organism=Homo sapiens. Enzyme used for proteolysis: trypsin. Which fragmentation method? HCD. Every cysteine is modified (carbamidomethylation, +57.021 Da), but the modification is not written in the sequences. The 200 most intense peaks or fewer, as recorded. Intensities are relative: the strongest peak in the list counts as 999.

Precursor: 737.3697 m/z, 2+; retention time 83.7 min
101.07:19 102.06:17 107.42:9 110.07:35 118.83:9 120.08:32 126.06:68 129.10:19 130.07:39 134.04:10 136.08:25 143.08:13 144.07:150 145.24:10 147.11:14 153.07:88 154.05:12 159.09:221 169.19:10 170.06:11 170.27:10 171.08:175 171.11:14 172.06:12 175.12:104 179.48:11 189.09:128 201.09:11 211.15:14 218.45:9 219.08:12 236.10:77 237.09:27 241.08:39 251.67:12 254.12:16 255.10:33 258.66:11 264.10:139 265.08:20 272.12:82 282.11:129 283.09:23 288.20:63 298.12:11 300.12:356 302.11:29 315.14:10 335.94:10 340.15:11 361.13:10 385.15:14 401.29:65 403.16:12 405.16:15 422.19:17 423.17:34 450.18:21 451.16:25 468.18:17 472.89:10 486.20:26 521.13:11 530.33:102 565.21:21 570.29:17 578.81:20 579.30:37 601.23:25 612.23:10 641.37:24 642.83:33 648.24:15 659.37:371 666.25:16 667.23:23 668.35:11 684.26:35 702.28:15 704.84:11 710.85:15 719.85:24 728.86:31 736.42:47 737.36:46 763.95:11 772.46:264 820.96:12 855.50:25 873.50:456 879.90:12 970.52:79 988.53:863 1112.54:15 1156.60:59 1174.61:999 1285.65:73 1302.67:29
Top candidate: (ac)-EQWDTIEELIR (good, 90%)
Chemical formula: C65H100N16O23; Calculated mass: 1472.7147 Da; Mass error: +6.9 ppm; Share of listed intensity explained: 75%; Bonds covered: 10 of 10; Source protein: 2,4-dienoyl-CoA reductase [(3E)-enoyl-CoA-producing], mitochondrial (DECR1, Q16698)
Peak assignments:
  101.07 immonium Q
  102.06 immonium E
  144.07 a1
  159.09 immonium W
  172.06 b1
  175.12 y1
  272.12 a2
  282.11 b2-18
  283.09 b2-17
  288.20 y2
  300.12 b2
  302.11 WD internal
  385.15 WDT-18 internal
  401.29 y3
  403.16 WDT internal
  468.18 b3-18
  486.20 b3
  530.33 y4
  579.30 y9-17^2+
  601.23 b4
  641.37 y5-18
  642.83 y10-18^2+
  659.37 y5
  684.26 b5-18
  728.86 precursor-17^2+
  737.36 precursor^2+
  772.46 y6
  855.50 y7-18
  873.50 y7
  970.52 y8-18
  988.53 y8
  1156.60 y9-18
  1174.61 y9
  1285.65 y10-17
  1302.67 y10